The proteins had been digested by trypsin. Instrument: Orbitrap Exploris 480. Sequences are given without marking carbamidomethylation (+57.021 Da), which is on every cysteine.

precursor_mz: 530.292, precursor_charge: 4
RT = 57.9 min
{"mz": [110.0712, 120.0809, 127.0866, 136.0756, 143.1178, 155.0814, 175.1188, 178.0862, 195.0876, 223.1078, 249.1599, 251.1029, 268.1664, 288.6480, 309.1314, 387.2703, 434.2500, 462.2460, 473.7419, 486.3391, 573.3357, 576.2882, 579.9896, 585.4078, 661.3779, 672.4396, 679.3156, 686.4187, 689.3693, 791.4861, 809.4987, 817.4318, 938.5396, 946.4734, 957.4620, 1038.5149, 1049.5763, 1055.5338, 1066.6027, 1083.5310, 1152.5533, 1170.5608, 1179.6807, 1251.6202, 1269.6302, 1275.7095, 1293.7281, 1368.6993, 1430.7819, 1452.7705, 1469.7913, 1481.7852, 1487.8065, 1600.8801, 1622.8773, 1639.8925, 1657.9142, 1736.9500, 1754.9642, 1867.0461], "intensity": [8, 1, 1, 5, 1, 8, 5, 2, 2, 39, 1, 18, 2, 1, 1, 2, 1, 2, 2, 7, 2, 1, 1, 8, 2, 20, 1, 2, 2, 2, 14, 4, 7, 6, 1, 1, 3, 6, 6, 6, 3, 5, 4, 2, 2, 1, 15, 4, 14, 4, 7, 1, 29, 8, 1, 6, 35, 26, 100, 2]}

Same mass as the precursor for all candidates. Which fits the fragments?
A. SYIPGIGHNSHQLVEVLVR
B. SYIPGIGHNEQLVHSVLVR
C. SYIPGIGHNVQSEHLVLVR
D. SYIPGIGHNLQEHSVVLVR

The answer is D.

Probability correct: 99%
Ion assignments: 175.12 is y1 | 387.27 is y3 | 486.34 is y4 | 585.41 is y5 | 672.44 is y6 | 809.50 is y7 | 938.54 is y8 | 1066.60 is y9 | 1179.68 is y10 | 1293.73 is y11 | 1430.78 is y12 | 1487.81 is y13 | 1600.88 is y14 | 1657.91 is y15 | 1754.96 is y16 | 251.10 is b2 | 791.49 is y7-H2O | 1049.58 is y9-NH3 | 1275.71 is y11-H2O | 1469.79 is y13-H2O | 1639.89 is y15-H2O | 1736.95 is y16-H2O | 223.11 is a2 | 127.09 is int PG-CO | 155.08 is int PG | 195.09 is int GH | 268.17 is int IPG | 309.13 is int GHN | 462.25 is int PGIGH | 576.29 is int PGIGHN | 110.07 is immonium H | 136.08 is immonium Y